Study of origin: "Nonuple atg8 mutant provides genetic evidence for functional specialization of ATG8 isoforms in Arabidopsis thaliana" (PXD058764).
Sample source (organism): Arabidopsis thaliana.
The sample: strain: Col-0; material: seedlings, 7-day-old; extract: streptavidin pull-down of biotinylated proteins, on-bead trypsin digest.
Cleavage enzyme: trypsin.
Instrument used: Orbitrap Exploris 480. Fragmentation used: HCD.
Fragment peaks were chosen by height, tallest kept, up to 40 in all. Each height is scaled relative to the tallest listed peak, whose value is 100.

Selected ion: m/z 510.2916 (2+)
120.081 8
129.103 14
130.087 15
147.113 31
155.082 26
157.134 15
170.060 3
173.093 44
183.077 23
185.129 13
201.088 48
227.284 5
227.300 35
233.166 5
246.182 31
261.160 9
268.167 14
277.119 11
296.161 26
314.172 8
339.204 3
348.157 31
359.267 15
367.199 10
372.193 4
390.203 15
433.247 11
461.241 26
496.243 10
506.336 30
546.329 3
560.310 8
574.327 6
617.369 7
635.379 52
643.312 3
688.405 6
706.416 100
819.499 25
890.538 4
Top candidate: EALAEFLVK (70%) or EAIAEFLVK (30%)
These differ only by I and L, which have the same mass.
Observed mass: 1018.569 Da
Identified fragments under the best match: 120.081 = imm F; 129.103 = y1-H2O+; 130.087 = y1-NH3+; 147.113 = y1+; 157.134 = int(AL-CO); 173.093 = a2+; 183.077 = b2-H2O+; 185.129 = int(AL); 201.088 = b2+; 233.166 = int(FL-CO); 246.182 = y2+; 261.160 = int(FL); 277.119 = int(EF); 296.161 = b3-H2O+; 314.172 = b3+; 348.157 = int(AEF); 359.267 = y3+; 367.199 = b4-H2O+; 372.193 = int(EFL-H2O); 390.203 = int(EFL); 461.241 = int(LAEF); 496.243 = b5-H2O+; 506.336 = y4+; 617.369 = y5-H2O+; 635.379 = y5+; 643.312 = b6-H2O+; 688.405 = y6-H2O+; 706.416 = y6+; 819.499 = y7+; 890.538 = y8+